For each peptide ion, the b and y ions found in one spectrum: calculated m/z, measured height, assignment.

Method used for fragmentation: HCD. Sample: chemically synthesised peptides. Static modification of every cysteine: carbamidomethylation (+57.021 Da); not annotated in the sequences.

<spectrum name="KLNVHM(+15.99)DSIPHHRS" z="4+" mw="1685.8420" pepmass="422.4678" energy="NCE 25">
<mz>106.050 200.109 296.682 317.164 399.210 411.524 417.222 430.220 455.298 471.229 474.736 482.562 520.256 527.771 536.269 548.254 616.783 633.322</mz>
<i>19 12 25 44 44 12 19 12 6 19 12 31 100 6 19 38 6 25</i>
<ann>"y1+" "y3++" "b5++" "y5++" "y3+" "y10+++" "y7++" "b11+++" "b4+" "b8++" "y8++" "y12+++" "y13+++" "b9++" "y4+" "y9++" "y10++" "y5+"</ann>
</spectrum>

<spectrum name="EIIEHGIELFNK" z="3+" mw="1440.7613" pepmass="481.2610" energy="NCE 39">
<mz>147.113 243.134 261.156 408.224 479.261 521.308 543.783 650.351 679.341 763.435 792.425 820.456 957.515</mz>
<i>53 26 100 59 54 34 4 23 47 8 20 46 9</i>
<ann>"y1+" "b2+" "y2+" "y3+" "y8++" "y4+" "y9++" "y5+" "b6+" "y6+" "b7+" "y7+" "y8+"</ann>
</spectrum>

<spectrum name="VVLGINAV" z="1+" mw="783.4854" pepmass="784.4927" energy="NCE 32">
<mz>118.086 189.123 199.144 303.166 312.228 369.250 416.250 473.272 482.334 586.356 596.377 667.414</mz>
<i>2 5 48 16 12 100 5 4 14 14 6 22</i>
<ann>"y1+" "y2+" "b2+" "y3+" "b3+" "b4+" "y4+" "y5+" "b5+" "y6+" "b6+" "b7+"</ann>
</spectrum>

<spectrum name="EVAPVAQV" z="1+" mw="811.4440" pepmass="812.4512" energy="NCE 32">
<mz>229.118 246.145 300.155 317.182 397.208 416.250 496.277 513.303 567.314 584.340 695.372</mz>
<i>24 17 28 27 22 3 26 100 16 23 6</i>
<ann>"b2+" "y2+" "b3+" "y3+" "b4+" "y4+" "b5+" "y5+" "b6+" "y6+" "b7+"</ann>
</spectrum>

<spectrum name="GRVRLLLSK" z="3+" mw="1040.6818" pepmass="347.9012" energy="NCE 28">
<mz>147.113 214.130 234.145 235.153 291.695 347.229 348.237 404.779 414.787 448.295 460.313 695.468</mz>
<i>20 2 9 12 7 7 100 38 5 51 3 3</i>
<ann>"y1+" "b2+" "y2+" "b4++" "b5++" "y3+" "b6++" "b7++" "y7++" "b8++" "y4+" "b6+"</ann>
</spectrum>

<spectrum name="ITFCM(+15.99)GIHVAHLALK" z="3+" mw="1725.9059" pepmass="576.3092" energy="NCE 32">
<mz>147.113 215.139 260.197 331.234 444.318 444.774 529.827 581.377 603.345 642.305 652.414 683.360 734.365 751.482 756.894 807.418 888.541 1001.625 1058.647</mz>
<i>43 32 19 15 5 9 4 5 15 9 17 50 4 13 100 75 29 3 15</i>
<ann>"y1+" "b2+" "y2+" "y3+" "y4+" "y8++" "y10++" "y5+" "y11++" "b11++" "y6+" "y12++" "b13++" "y7+" "y13++" "y14++" "y8+" "y9+" "y10+"</ann>
</spectrum>

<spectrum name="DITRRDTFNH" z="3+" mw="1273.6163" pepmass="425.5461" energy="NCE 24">
<mz>156.077 229.118 270.120 321.688 379.201 395.186 417.188 429.725 503.259 518.236 523.760 560.281</mz>
<i>71 4 3 7 40 2 1 2 9 6 1 100</i>
<ann>"y1+" "b2+" "y2+" "b5++" "b6++" "y6++" "y3+" "b7++" "b8++" "y4+" "y8++" "b9++"</ann>
</spectrum>

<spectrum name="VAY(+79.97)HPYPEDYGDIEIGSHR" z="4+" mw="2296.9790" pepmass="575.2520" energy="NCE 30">
<mz>171.113 175.119 228.619 285.161 312.178 399.210 406.225 456.231 492.249 551.201 569.315 576.724 658.255 698.358 733.644 744.279 811.317 926.469 983.490 1152.440 1487.552</mz>
<i>17 19 6 17 4 6 5 100 12 13 96 12 6 67 4 40 16 6 5 7 6</i>
<ann>"b2+" "y1+" "y4++" "y5++" "y2+" "y3+" "y7++" "y4+" "y9++" "b4+" "y5+" "b9++" "b10++" "y6+" "y18+++" "b12++" "b6+" "y8+" "y9+" "b9+" "b12+"</ann>
</spectrum>

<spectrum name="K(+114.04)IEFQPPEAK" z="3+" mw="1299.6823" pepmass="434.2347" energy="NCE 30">
<mz>147.113 218.150 243.140 271.153 347.193 356.229 444.245 485.272 541.298 632.340 760.399 816.425</mz>
<i>8 14 2 16 4 14 37 34 100 21 5 2</i>
<ann>"y1+" "y2+" "b3++" "y5++" "y3+" "b2+" "y4+" "b3+" "y5+" "b4+" "b5+" "y7+"</ann>
</spectrum>

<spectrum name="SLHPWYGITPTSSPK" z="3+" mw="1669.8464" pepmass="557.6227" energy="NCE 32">
<mz>147.113 201.123 244.166 308.669 331.198 338.182 359.193 418.230 421.203 435.235 477.745 519.277 528.269 616.330 621.314 717.378 784.378 830.462 841.399 887.483 954.483</mz>
<i>4 2 18 41 7 28 12 9 6 3 1 19 5 100 7 28 6 3 47 4 20</i>
<ann>"y1+" "b2+" "y2+" "y6++" "y3+" "b3+" "y7++" "y4+" "b7++" "b4+" "b8++" "y5+" "b9++" "y6+" "b5+" "y7+" "b6+" "y8+" "b7+" "y9+" "b8+"</ann>
</spectrum>

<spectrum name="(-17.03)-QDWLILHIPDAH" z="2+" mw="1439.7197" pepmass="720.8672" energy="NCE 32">
<mz>156.077 227.114 342.141 345.172 401.714 413.146 439.194 458.256 526.230 552.278 607.838 639.314 689.337 752.398 802.421 889.457 915.505 1002.541 1214.620 1285.658</mz>
<i>58 30 9 5 5 44 100 4 45 18 5 23 12 4 19 22 8 16 7 5</i>
<ann>"y1+" "y2+" "y3+" "y6++" "y7++" "b3+" "y4+" "y8++" "b4+" "y5+" "y10++" "b5+" "y6+" "b6+" "y7+" "b7+" "y8+" "b8+" "b10+" "b11+"</ann>
</spectrum>

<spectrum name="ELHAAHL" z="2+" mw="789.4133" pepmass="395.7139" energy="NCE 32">
<mz>132.102 243.134 269.161 274.651 330.167 331.193 340.198 380.193 411.235 451.230 522.267 548.294 659.326</mz>
<i>31 4 70 100 10 12 31 17 53 14 17 40 5</i>
<ann>"y1+" "b2+" "y2+" "y5++" "b6++" "y6++" "y3+" "b3+" "y4+" "b4+" "b5+" "y5+" "b6+"</ann>
</spectrum>

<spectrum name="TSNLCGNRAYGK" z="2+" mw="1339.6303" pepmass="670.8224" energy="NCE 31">
<mz>147.113 189.087 204.134 303.130 367.198 416.214 438.235 463.219 487.727 519.761 569.259 576.245 576.783 594.336 597.770 620.299 708.379 765.400 903.410 925.431 974.447 1038.515 1137.511 1152.558 1194.532 1239.590</mz>
<i>13 14 38 36 15 15 7 11 2 18 1 4 44 6 2 36 6 50 6 100 15 30 24 18 12 3</i>
<ann>"y1+" "b2+" "y2+" "b3+" "y3+" "b4+" "y4+" "y8++" "b9++" "y9++" "b10++" "b5+" "y10++" "y5+" "b11++" "y11++" "y6+" "y7+" "b8+" "y8+" "b9+" "y9+" "b10+" "y10+" "b11+" "y11+"</ann>
</spectrum>